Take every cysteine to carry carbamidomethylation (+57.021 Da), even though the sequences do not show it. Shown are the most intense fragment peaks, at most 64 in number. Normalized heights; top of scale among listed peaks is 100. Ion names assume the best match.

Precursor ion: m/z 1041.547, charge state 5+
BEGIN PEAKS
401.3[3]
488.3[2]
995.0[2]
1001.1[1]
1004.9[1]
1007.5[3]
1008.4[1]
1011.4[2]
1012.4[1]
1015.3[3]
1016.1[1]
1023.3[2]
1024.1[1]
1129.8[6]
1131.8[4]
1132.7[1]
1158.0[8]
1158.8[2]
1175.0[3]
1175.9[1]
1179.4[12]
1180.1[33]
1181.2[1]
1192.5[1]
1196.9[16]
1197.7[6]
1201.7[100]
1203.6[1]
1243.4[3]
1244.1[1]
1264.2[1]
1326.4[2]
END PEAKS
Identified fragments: nothing assigned
Best hit: unknown

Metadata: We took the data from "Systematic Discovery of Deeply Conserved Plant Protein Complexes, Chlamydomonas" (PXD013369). Organism(s): Chlamydomonas reinhardtii. Enzymatic digestion was performed using trypsin. Expect fragment mass errors of up to 0.5 m/z.